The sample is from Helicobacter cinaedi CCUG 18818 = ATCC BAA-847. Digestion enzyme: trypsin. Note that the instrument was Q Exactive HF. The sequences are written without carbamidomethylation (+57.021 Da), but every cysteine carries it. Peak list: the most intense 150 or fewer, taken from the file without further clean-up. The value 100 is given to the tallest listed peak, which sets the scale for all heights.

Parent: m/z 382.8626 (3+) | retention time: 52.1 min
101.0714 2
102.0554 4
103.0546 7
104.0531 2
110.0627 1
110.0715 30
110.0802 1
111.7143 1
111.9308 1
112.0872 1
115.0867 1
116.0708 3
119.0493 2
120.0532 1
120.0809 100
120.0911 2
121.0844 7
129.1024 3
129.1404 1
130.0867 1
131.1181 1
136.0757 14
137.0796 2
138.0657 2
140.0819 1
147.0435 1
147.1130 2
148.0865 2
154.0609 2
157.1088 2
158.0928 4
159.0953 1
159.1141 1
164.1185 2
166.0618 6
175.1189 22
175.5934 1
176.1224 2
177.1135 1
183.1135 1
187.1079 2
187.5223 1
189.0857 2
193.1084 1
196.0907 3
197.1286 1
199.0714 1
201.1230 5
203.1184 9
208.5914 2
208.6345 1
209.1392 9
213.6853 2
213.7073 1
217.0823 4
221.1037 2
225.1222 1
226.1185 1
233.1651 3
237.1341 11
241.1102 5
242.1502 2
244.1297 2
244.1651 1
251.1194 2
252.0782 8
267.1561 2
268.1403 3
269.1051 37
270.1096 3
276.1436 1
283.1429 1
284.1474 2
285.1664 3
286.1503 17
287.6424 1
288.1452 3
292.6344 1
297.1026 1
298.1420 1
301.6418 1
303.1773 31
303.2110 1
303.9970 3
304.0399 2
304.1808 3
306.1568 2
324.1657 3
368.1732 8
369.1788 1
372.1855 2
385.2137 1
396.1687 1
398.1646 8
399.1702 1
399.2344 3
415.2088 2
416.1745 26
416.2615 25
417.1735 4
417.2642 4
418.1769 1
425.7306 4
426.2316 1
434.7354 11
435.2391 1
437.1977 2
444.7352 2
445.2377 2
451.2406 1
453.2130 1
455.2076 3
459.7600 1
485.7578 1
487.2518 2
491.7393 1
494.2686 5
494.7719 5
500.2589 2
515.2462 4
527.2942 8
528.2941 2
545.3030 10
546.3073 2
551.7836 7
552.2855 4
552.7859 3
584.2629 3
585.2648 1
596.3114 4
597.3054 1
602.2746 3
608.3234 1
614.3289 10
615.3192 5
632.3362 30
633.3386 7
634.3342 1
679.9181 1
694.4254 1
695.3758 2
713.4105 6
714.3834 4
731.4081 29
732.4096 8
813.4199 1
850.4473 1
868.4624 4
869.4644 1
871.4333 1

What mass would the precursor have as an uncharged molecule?
(m/z − 1.00728) × 3 = 1145.566 Da.

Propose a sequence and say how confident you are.
FMHVSELQR (confident, 99%)

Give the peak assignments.
101.07 [immonium Q], 102.06 [immonium E], 104.05 [immonium M], 110.07 [immonium H], 112.09 [immonium R-NH3], 120.08 [immonium F], 121.08 [immonium F iso1], 157.11 [y1-H2O+], 158.09 [y1-NH3+], 159.10 [y1-NH3+ iso1], 159.11 [int(VS-CO)], 175.12 [y1+], 176.12 [y1+ iso1], 187.11 [int(VS)], 189.09 [int(SE-CO)], 199.07 [int(SE-H2O)], 208.59 [b3++], 208.63 [y3++], 209.14 [int(HV-CO)], 217.08 [int(SE)], 237.13 [int(HV)], 241.11 [int(MH-CO)], 242.15 [int(LQ)], 251.12 [a2+], 269.11 [int(MH)], 270.11 [int(MH) iso1], 285.17 [y2-H2O+], 286.15 [y2-NH3+], 292.63 [b5-H2O++], 301.64 [b5++], 303.18 [y2+], 306.16 [int(HVS-H2O)], 324.17 [int(HVS)], 368.17 [int(MHV)], 369.18 [int(MHV) iso1], 398.16 [b3-H2O+], 399.17 [b3-H2O+ iso1], 399.23 [y3-NH3+], 416.17 [b3+], 416.26 [y3+], 417.26 [y3+ iso1], 425.73 [y7-H2O++], 426.23 [y7-H2O++ iso1], 434.74 [y7++], 435.24 [y7++ iso1], 455.21 [int(MHVS)], 487.25 [a4+], 491.74 [y8-NH3++], 500.26 [y8++], 515.25 [b4+], 527.29 [y4-H2O+], 528.29 [y4-H2O+ iso1], 545.30 [y4+], 546.31 [y4+ iso1], 584.26 [b5-H2O+], 585.26 [b5-H2O+ iso1], 602.27 [b5+], 614.33 [y5-H2O+], 632.34 [y5+], 633.34 [y5+ iso1], 714.38 [y6-NH3+], 731.41 [y6+], 732.41 [y6+ iso1], 850.45 [y7-H2O+], 868.46 [y7+], 869.46 [y7+ iso1]